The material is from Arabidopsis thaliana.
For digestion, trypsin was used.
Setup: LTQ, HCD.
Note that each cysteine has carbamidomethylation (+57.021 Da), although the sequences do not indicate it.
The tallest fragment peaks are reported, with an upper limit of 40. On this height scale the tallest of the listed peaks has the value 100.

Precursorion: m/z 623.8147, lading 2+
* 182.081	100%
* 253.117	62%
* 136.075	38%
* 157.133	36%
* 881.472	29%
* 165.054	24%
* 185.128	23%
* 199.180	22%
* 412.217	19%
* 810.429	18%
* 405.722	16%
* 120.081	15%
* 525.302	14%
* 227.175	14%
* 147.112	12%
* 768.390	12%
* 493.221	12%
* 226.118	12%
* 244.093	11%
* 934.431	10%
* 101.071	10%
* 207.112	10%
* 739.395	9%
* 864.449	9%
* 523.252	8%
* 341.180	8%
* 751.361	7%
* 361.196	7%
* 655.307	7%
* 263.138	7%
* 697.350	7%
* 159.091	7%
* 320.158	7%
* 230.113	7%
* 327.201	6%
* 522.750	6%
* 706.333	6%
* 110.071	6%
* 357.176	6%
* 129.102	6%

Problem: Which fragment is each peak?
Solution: 157.133 a2, 185.128 b2, 147.112 y1, 493.221 y3, 101.071 immonium Q, 523.252 y8-H2O(2+) iso1, 159.091 immonium W, 522.750 y8-H2O(2+), 706.333 y5, 129.102 y1-H2O

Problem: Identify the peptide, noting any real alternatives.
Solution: ALQDLNVCWK (confidence 99%)